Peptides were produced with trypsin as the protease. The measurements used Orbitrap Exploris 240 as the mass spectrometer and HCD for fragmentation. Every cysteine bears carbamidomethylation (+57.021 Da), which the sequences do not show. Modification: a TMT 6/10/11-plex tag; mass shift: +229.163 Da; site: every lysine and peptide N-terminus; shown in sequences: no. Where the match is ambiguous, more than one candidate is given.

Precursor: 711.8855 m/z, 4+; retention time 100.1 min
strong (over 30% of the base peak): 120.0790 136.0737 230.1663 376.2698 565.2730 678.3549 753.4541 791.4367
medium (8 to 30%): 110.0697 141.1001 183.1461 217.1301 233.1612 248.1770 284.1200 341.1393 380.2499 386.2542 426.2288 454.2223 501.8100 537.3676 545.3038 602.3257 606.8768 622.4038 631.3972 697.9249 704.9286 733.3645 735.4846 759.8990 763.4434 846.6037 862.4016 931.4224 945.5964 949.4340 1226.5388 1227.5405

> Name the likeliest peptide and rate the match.
SLDGMESYNLPFGMNIIKK
Chance of being right: 99%
Could also be: none in contention

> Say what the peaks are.
Imm-F = 120.0790; Imm-Y = 136.0737; tag ion = 230.1663; y1 = 376.2698; y5++ = 537.3676; b3 = 545.3038; b4 = 602.3257; y7++ = 631.3972; y8++ = 704.9286; b5 = 733.3645; y9++ = 753.4541; y3 = 846.6037; b6 = 862.4016; b7-H2O = 931.4224; b7 = 949.4340; b9 = 1226.5388; b9 13C = 1227.5405

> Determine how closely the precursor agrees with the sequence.
From the calculated m/z, 711.8956, an error of -14.2 ppm follows.

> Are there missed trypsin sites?
missed=1; after K18.

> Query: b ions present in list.
b3, b4, b5, b6, b7 and b9.